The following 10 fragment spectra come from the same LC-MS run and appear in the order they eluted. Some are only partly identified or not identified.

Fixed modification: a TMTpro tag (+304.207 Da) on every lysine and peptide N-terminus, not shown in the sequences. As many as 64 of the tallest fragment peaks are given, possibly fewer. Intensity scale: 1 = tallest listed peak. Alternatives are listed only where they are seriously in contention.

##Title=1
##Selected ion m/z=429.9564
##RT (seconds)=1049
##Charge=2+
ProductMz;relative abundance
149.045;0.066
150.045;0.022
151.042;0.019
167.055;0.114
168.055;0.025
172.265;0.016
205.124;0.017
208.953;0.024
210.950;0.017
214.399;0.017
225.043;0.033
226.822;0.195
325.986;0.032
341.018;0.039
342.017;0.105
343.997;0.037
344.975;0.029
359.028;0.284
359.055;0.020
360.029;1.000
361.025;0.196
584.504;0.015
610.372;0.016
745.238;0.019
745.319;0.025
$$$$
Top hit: unidentified
Neutral mass: 857.898 Da

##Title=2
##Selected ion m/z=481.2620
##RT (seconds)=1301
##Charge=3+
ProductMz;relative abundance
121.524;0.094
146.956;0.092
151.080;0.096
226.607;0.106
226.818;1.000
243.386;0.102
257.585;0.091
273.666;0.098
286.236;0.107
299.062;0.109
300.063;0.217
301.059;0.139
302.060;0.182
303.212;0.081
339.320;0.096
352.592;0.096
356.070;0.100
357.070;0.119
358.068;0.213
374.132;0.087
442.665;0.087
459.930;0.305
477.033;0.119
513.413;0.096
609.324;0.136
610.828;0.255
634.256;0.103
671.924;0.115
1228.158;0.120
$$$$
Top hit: no confident match
Neutral mass: 1440.764 Da

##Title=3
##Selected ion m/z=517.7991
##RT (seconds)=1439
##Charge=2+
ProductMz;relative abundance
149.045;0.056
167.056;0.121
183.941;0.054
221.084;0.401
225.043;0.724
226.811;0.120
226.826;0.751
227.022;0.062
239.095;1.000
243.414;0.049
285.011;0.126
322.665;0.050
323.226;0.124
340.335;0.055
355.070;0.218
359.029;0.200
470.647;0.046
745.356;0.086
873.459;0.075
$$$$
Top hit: no confident match
Neutral mass: 1033.584 Da

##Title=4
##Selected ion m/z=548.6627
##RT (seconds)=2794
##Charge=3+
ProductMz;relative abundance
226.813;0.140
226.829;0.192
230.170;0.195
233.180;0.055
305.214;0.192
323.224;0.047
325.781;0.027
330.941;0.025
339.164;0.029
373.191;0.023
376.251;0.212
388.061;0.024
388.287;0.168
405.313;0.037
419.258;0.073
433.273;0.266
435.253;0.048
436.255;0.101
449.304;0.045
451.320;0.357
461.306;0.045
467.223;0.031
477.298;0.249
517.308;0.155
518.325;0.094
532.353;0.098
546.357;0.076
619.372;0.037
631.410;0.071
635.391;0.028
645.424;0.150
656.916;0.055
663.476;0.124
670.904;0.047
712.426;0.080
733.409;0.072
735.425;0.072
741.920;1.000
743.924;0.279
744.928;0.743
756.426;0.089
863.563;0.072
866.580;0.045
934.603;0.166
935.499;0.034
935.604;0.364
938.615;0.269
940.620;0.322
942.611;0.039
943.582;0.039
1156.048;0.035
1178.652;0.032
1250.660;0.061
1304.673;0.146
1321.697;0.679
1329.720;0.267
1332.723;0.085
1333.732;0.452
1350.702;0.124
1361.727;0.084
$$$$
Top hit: NVIKNYER
Confidence: 0.90
Calculated mass: 1642.9652 Da | Neutral mass: 1642.966 Da
Peak assignments: 467.223 [y3+], 419.258 [b1+], 518.325 [b2+], 631.410 [b3+], 532.353 [b4++], 670.904 [b6++], 735.425 [b7++], 305.214 [intact tag]

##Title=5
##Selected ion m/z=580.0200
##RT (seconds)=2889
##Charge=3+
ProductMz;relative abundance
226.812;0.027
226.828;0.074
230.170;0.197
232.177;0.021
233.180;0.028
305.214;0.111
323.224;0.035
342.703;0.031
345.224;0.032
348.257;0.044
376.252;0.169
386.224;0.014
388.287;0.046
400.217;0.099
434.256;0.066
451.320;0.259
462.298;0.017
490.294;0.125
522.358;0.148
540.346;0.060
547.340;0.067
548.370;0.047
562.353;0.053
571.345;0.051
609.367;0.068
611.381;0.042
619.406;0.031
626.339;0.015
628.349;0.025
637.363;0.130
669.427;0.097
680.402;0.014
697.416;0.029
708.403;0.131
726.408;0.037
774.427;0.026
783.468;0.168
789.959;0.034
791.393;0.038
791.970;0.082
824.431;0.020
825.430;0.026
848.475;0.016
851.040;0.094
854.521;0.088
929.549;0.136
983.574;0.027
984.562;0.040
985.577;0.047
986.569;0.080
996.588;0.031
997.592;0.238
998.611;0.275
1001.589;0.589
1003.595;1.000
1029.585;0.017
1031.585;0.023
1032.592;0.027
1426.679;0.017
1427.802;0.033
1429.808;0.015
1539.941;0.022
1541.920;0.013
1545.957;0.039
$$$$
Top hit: no reliable match
Neutral mass: 1737.038 Da

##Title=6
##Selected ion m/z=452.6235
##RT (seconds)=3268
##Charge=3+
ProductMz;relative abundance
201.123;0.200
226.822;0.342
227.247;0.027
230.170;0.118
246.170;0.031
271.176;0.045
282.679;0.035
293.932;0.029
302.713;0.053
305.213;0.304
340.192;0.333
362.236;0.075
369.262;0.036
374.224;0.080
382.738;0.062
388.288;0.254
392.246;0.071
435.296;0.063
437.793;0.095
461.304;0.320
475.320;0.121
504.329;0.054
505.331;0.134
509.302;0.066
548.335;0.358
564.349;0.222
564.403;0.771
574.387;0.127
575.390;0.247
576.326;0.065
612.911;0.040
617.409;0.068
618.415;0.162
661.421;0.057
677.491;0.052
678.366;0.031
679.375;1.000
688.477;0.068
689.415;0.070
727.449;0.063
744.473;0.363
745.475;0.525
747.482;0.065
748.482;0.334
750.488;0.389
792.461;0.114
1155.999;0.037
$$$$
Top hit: GLM[+15.9949]GLLK
Confidence: 0.50
Neutral mass: 1354.849 Da
Peak assignments: 564.403 [y2+], 677.491 [y3+], 362.236 [b1+], 475.320 [b2+], 679.375 [b4+], 792.461 [b5+], 305.213 [intact tag]

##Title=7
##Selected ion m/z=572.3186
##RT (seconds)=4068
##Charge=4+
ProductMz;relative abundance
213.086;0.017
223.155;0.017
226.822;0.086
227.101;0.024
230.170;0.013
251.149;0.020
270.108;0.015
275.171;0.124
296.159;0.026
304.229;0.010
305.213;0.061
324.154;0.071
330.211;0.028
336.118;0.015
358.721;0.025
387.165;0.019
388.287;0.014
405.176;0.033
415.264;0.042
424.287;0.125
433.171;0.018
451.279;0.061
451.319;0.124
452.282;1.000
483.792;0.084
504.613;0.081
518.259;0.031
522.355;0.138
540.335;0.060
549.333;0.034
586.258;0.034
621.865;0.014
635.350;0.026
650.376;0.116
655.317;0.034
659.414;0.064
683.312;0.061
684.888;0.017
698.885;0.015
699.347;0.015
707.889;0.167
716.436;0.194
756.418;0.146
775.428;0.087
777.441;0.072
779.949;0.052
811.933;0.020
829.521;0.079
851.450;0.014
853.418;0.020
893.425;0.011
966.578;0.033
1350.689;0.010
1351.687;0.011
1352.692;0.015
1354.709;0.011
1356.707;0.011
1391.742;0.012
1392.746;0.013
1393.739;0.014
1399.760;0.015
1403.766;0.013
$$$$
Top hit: no reliable match
Neutral mass: 2285.245 Da

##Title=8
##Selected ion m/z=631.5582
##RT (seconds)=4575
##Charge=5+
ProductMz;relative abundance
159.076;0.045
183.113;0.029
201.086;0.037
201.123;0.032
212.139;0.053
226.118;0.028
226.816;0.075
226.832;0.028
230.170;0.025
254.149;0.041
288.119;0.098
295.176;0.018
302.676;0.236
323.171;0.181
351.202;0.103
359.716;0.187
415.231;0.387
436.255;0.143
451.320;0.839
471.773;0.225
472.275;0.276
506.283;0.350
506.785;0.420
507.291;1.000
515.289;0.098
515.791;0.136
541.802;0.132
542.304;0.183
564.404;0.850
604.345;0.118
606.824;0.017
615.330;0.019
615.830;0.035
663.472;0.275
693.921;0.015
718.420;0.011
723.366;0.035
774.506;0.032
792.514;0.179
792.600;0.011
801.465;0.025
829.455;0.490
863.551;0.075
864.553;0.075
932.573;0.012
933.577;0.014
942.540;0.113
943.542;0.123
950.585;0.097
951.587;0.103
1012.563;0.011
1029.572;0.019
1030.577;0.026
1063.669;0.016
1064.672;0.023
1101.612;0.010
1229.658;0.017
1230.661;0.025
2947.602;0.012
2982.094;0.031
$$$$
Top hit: unknown
Neutral mass: 3152.755 Da
Some peaks fit a peptide that may have been co-isolated: MAPPQISAEVLK (3+, m/z 631.38): 451.320 [y1+], 507.291 [b2+], 564.404 [y2+], 604.345 [b3+], 663.472 [y3+], 792.514 [y4+], 829.455 [b5+], 863.551 [y5+], 942.540 [b6+], 950.585 [y6+], 1029.572 [b7+], 1063.669 [y7+], 1229.658 [b9+]

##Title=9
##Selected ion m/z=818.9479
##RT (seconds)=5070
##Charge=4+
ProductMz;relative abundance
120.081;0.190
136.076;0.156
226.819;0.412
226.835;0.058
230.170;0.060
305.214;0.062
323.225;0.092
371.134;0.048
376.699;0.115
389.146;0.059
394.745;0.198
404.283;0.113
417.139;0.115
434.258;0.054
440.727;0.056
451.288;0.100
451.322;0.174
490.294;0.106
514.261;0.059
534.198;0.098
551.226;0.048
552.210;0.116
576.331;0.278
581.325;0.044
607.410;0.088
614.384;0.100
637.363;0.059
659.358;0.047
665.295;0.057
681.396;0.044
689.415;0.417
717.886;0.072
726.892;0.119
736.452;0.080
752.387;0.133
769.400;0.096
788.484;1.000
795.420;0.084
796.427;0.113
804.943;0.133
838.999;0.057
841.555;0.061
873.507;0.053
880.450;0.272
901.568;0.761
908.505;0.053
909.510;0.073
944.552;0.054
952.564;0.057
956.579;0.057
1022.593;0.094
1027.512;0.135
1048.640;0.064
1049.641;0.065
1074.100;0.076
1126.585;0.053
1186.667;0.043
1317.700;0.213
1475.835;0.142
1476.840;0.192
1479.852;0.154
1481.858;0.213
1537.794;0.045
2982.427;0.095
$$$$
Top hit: unknown
Neutral mass: 3271.762 Da

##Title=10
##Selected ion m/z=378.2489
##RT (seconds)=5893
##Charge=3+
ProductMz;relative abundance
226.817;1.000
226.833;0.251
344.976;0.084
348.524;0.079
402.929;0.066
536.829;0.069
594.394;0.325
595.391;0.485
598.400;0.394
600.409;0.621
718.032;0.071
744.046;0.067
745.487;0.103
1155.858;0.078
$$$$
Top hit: not identified
Neutral mass: 1131.725 Da

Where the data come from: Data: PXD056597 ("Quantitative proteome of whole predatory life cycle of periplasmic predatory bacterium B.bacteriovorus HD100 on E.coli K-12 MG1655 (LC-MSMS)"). The sample was prepared from Bdellovibrio bacteriovorus HD100. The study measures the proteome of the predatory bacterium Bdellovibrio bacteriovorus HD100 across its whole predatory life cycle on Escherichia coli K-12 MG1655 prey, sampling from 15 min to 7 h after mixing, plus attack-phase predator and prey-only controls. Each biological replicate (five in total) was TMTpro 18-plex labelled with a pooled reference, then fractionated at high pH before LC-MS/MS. Recorded for this sample: strain: HD100 and K-12 MG1655; material: cell pellet; genotype: wild type; medium: Ca/HEPES buffer. Digestion protease: trypsin. Tandem mass spectra were obtained on Orbitrap Fusion Lumos.